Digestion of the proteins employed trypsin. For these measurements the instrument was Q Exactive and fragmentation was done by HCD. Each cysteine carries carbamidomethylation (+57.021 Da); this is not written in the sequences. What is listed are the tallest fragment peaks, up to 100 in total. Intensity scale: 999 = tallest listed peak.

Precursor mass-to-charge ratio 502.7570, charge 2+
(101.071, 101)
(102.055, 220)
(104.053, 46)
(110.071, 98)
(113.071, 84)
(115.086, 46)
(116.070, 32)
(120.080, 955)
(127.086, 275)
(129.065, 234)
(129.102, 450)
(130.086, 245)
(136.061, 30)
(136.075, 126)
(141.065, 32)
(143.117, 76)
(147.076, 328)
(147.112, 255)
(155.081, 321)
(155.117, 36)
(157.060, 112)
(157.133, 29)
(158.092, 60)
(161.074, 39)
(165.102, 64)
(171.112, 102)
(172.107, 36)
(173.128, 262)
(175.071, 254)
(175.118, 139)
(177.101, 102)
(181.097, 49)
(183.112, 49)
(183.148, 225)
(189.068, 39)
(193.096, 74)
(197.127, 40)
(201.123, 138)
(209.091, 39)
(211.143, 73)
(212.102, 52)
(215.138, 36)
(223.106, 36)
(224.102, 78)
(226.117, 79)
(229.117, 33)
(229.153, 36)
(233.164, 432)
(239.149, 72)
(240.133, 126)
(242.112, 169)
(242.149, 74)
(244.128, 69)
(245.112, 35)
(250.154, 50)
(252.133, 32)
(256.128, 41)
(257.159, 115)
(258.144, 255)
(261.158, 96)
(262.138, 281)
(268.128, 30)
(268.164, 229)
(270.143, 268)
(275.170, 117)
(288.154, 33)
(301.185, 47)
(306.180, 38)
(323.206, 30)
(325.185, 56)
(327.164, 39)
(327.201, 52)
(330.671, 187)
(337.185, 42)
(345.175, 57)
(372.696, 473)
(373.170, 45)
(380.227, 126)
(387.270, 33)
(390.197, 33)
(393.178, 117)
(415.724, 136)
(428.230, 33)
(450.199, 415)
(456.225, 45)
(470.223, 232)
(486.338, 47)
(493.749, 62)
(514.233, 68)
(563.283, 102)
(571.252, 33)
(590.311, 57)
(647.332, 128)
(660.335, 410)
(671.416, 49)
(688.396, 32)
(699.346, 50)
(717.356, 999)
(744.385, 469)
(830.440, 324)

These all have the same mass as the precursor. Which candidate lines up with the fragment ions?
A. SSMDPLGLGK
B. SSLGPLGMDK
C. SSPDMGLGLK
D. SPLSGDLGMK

Answer: B (SSLGPLGMDK). Matched b and y ions: 4 for A, 13 for B, 4 for C and 2 for D.

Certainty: 99%
Ions assigned:
imm. M	104.053
y1-H2O	129.102
y1-NH3	130.086
a2	147.076
y1	147.112
b2-H2O	157.060
b2	175.071
int SLG-H2O	240.133
y2-H2O	244.128
y2-NH3	245.112
int SLG	258.144
y2	262.138
int LGP	268.164
b3-H2O	270.143
b3	288.154
int GPLG	325.185
b4-H2O	327.164
y6++	330.671
b4	345.175
y3	393.178
y8++	415.724
y4	450.199
precursor-H2O++	493.749
int PLGMD	514.233
y5	563.283
y6	660.335
y7-H2O	699.346
y7	717.356
y8	830.440